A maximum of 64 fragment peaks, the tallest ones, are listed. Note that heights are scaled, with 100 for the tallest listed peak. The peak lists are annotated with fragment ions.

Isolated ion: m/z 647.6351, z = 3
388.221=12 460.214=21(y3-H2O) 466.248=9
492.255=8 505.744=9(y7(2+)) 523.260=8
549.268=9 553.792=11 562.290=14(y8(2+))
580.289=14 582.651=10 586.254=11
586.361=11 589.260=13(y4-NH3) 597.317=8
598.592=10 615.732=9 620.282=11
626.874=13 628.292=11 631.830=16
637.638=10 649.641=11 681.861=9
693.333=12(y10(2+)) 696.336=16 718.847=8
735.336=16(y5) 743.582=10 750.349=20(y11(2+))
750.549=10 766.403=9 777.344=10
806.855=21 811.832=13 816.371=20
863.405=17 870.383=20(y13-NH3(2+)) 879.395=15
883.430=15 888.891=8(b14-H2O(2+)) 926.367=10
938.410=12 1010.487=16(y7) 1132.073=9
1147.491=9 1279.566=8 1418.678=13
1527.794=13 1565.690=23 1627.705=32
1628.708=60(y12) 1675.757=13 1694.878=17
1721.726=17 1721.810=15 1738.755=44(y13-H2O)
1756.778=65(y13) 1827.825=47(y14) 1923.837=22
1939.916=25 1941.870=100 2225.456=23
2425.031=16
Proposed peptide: LAQENM[+15.9949]DLFKEQW[+15.9949]EK
ID confidence: moderate, 65%

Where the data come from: Organism(s): Homo sapiens. Digested with trypsin. MS used: timsTOF Pro 2.